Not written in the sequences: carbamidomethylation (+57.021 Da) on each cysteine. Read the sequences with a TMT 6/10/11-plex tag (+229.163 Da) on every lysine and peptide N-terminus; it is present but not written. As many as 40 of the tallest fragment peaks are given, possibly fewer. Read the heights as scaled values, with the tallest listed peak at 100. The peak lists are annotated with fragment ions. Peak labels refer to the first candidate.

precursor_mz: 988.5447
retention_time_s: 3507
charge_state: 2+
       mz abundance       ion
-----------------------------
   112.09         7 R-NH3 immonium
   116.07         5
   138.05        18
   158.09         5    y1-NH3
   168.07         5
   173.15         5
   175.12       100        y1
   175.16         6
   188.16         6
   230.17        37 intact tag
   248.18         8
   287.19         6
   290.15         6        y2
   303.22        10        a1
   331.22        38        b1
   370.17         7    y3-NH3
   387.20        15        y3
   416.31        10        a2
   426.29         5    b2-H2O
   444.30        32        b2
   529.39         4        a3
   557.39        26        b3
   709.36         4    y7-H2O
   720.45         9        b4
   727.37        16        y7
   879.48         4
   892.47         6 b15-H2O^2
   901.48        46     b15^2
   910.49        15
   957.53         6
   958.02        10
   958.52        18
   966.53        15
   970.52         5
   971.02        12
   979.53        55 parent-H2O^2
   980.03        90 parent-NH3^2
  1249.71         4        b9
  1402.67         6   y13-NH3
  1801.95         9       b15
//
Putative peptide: TIIYGTTNRPSGVPDR [0.99]
PTMs: only the fixed ones
Formula: C83[13C]4H143N24[15N]O27
Mass error: +3.0 ppm
Share of listed intensity explained: 79%
Bonds covered: 8 of 15
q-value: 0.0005
From protein: Ig lamda chain variable region (A0A6B9SED3)
Residues: 49-64
Species: Bos taurus
Measured neutral mass: 1975.075 Da

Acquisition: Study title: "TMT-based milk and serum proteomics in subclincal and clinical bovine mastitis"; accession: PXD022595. The sample under study is from Bos taurus. The sample: material: serum. The peptides result from digestion with trypsin. The peptides were measured on Q Exactive.